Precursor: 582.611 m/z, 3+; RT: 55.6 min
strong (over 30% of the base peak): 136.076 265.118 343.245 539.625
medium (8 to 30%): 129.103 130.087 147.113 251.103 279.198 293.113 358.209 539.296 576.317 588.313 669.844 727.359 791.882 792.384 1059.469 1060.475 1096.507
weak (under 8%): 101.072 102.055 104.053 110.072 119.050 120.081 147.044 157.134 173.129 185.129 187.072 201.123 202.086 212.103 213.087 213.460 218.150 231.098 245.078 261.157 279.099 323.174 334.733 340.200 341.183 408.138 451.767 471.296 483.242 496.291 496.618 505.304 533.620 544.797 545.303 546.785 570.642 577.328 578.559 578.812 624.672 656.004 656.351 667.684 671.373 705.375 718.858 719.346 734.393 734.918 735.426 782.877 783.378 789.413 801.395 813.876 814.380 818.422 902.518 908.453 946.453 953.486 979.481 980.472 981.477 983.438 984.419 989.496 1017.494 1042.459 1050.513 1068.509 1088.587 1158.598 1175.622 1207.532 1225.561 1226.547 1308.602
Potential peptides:
1. YEDYSGEFRQLPNK: confident
Mods: none
Elemental formula: C78H112N20O26
Monoisotopic mass: 1744.8057 Da
Share of listed intensity explained: 51%
Bonds covered: 10 of 13
Peak assignments: {"y1": 147.113, "y2": 261.157, "y3": 358.209, "y4": 471.296, "y7": 902.518, "y7 2+": 451.767, "y9": 1088.587, "y9 2+": 544.797, "y10": 1175.622, "y10 2+": 588.313, "y11 2+": 669.844, "y12 2+": 727.359, "y13 2+": 791.882, "b2": 293.113, "b3": 408.138, "y1-H2O": 129.103, "y1-NH3": 130.087, "y3-H2O": 340.200, "y3-NH3": 341.183, "y10-NH3": 1158.598, "y13-H2O 2+": 782.877, "a2": 265.118, "int(GE)": 187.072, "int(PN)": 212.103, "int(ED)": 245.078, "int(YS)": 251.103, "int(DY)": 279.099, "imm. Q": 101.072, "imm. E": 102.055, "imm. F": 120.081, "imm. Y": 136.076, "y9 2+ isotope": 545.303, "y13-H2O 2+ isotope": 783.378, "y13 2+ isotope": 792.384}

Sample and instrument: Material from Mus musculus was analysed. Sample conditions: strain: C57BL/10J; extract: SDS lysate, MED FASP LysC and trypsin digest. Digestion of the proteins employed trypsin. Instrument: Q Exactive HF (fragmentation by HCD).